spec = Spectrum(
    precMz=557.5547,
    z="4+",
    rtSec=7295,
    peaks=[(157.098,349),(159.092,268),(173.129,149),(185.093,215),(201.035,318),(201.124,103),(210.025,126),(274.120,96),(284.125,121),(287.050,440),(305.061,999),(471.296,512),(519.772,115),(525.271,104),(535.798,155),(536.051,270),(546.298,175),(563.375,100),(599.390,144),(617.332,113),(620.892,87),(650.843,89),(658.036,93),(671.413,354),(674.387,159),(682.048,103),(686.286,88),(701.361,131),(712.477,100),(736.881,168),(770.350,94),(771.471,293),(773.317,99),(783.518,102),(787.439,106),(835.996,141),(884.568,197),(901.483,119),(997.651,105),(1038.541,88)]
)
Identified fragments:
471.296: y4
599.390: y5
712.477: y6
783.518: y7
884.568: y8
997.651: y9
563.375: y10++
620.892: y11++
671.413: y12++
771.471: y14++
835.996: y15++
658.036: y17+++
535.798: y19++++
185.093: b2
686.286: b6
773.317: b7
157.098: a2
173.129: SI-CO internal
201.124: SI internal
284.125: PAD internal
159.092: imm W
536.051: y19++++ 13C
Rank 1: SPADWESITDKLTALKPNIK
Conf.: confident, 99%
Elemental formula: C100H163N25O32 | Theoretical neutral mass: 2226.1896 Da | Precursor error: +0.0 ppm | Share of listed intensity explained: 53% | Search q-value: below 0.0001 | Neutral mass: 2226.190 Da

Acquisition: Peptides were generated by digestion with trypsin. Instrument | Q Exactive.